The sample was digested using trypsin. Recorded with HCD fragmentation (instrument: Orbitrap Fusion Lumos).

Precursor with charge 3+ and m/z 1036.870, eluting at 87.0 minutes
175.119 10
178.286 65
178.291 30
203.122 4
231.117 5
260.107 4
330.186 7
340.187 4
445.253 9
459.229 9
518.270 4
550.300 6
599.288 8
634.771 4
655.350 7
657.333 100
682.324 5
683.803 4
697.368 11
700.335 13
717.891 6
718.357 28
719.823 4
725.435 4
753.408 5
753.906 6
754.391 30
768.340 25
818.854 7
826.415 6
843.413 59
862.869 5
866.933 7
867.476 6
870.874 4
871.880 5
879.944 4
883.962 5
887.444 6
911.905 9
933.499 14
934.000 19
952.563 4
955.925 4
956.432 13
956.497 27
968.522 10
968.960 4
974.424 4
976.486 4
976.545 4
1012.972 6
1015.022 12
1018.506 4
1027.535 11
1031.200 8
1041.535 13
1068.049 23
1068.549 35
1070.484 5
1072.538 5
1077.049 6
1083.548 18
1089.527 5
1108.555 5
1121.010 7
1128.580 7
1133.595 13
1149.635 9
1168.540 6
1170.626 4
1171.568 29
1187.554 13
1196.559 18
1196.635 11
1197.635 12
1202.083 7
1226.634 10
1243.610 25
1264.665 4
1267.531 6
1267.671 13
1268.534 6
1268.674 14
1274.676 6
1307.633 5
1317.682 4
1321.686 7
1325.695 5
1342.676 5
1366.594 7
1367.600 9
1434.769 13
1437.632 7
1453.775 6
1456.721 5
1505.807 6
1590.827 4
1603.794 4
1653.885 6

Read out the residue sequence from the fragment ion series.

The precursor's neutral mass is 3107.588 Da, given m/z 1036.870 and charge 3+.

Series: y; read from: C-terminus; start: water plus a proton (19.018):
y1 175.119: +156.101 = R
y 445.253: +270.134 = a mass that would fit N + R
y 657.333: +212.080 = a mass that would fit D + P
y 843.413: +186.080 = W
y 956.497: +113.084 = L/I
y 1027.535: +71.038 = A
y 1128.580: +101.045 = T
y 1243.610: +115.030 = D
y 1342.676: +99.066 = V
y 1456.721: +114.045 = N
y 1603.794: +147.073 = F
Difference between MH+ and the last y ion: 1504.80 = residues not identified by this step

Here is the b series, read from the N-terminus and starting from a proton (1.007):
b2 231.117: +230.110 = a mass that would fit E + T, or M + V
b3 330.186: +99.069 = V
b4 459.229: +129.043 = E
b6 655.350: +196.121 = a mass that would fit P + V
b 826.415: +171.065 = a mass that would fit G + N
b 1149.635: +323.220 = residues not identified by this step
b 1264.665: +115.030 = D
b 1321.686: +57.021 = G
b 1434.769: +113.083 = L/I
b 1505.807: +71.038 = A

What the steps support is {230.110}VE{196.121}{171.065}{323.220}DGLAFNVDTALW{212.080}{270.134}R; they leave the rest open. I and L are not distinguished.

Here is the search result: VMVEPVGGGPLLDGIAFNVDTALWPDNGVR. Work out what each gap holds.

Gap 230.110 -> VM (230.109)
Gap 196.121 -> PV (196.121)
Gap 171.065 -> GGG (171.064)
Gap 323.220 -> PLL (323.221)
Gap 212.080 -> PD (212.080)
Gap 270.134 -> NGV (270.133)
Calculated mass 3107.575 Da; observed 3107.588 Da.

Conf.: confident, 99%
Fragment annotation:
657.333: y6
843.413: y7
956.497: y8
1243.610: y11
1434.769: b15
1027.535: y9
175.119: y1
459.229: b4
1149.635: b12
445.253: y4
1031.200: prec-17^3+
1321.686: b14
1128.580: y10
330.186: b3
655.350: b6
826.415: b9
1505.807: b16
1325.695: y26^2+
1456.721: y13
1342.676: y12
231.117: b2
203.122: a2
1603.794: y14
1264.665: b13